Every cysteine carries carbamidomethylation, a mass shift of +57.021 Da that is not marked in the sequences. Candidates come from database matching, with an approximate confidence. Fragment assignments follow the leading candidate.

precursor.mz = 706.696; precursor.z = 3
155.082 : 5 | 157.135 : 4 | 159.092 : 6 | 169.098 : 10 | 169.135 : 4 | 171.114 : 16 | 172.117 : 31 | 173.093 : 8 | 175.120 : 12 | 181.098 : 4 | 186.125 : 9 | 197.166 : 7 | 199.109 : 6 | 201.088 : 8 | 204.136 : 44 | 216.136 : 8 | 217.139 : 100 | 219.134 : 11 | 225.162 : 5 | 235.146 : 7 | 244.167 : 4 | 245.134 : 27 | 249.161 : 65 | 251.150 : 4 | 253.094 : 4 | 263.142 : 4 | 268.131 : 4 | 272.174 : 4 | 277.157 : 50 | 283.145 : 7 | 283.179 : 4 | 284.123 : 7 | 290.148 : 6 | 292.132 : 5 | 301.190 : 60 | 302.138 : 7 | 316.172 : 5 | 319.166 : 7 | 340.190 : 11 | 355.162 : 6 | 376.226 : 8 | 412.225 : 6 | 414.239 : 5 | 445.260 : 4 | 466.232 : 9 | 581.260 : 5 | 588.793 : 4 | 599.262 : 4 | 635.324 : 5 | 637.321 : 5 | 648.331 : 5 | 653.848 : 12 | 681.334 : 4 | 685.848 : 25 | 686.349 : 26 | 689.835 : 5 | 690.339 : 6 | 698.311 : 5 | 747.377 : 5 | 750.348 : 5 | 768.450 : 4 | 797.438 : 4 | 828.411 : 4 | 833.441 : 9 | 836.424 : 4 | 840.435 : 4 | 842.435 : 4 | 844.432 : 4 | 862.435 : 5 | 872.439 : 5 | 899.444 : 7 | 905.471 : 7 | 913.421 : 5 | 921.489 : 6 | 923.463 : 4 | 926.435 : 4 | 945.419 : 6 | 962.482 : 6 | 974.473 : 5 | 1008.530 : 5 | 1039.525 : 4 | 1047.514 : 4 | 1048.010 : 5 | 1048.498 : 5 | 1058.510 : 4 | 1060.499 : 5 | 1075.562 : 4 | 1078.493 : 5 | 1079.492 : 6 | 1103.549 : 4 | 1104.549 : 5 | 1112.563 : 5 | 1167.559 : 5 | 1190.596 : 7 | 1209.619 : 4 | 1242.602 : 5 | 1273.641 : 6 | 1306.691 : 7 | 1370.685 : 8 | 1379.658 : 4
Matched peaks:
y2+ +GK 204.136
y3+ +D 319.166
y4+ +F 466.232
y5+ +D 581.260
y8+ +M[+15.9949]VV 926.435
y9+ +I 1039.525
y10++ +H 588.793
y11+ +P 1273.641
y11++ 637.321
y12+ +P 1370.685
y12++ 685.848
b2+ +LY 277.157
b3+ +V 376.226
y2-H2O+ 186.125
y3-NH3+ 302.138
y8-CH4SO+ 862.435
y12-CH4SO+ 1306.691
y12-CH4SO++ 653.848
a2+ 249.161
internal PPHI 445.260
y12++ isotope 686.349
Sequence: LYVAETAPPHIM[+15.9949]VVDFDGK (0.99)
Calculated mass: 2117.0503 Da | Share of listed intensity explained: 33% | Bond coverage: 11 of 18

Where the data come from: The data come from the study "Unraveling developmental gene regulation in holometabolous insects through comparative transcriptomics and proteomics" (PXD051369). Sample origin: Bombyx mori. The sample: material: whole animal; time: egg, freshly laid (white); stage: egg. Digest: trypsin. Fragmentation: HCD; instrument: Orbitrap Exploris 480.